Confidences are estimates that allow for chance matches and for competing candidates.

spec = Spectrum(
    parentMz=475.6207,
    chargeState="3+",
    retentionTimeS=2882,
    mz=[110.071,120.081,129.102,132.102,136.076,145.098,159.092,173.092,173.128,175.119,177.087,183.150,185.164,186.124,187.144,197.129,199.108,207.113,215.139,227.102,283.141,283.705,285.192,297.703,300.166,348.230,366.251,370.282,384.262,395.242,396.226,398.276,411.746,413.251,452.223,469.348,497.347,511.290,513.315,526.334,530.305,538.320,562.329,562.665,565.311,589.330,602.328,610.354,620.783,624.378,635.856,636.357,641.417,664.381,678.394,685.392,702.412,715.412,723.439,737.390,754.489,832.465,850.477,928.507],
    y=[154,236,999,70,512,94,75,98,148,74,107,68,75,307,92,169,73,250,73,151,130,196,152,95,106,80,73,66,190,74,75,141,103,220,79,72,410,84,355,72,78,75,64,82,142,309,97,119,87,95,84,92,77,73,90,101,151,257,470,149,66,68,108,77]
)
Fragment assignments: 177.087 = y2 +TG | 589.330 = y6 | 702.412 = y7 +L | 928.507 = y9 +PE | 285.192 = b3 +VGK | 384.262 = b4 +V | 497.347 = b5 +I | 297.703 = b6^2 +P | 723.439 = b7 +E | 685.392 = y7-17 | 562.329 = y11-17^2 | 366.251 = b4-18 | 129.102 = a2 | 469.348 = a5 | 300.166 = internal-NGK | 398.276 = internal-GKVI | 413.251 = internal-LNGK
Candidate sequences:
1. VGKVIPELNGKLTG | weak
2. VGKVLPELNGKLTG | weak
Mass alone cannot separate the I and L versions.
Precursor neutral mass: 1423.840 Da

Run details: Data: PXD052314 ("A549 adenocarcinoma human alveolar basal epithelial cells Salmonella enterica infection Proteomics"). Species listed for the study: Escherichia coli and Homo sapiens. Experimental condition: strain: A549; material: cells. These peptides were analyzed without prior protease digestion. Instrument and fragmentation method: Orbitrap Exploris 480, HCD.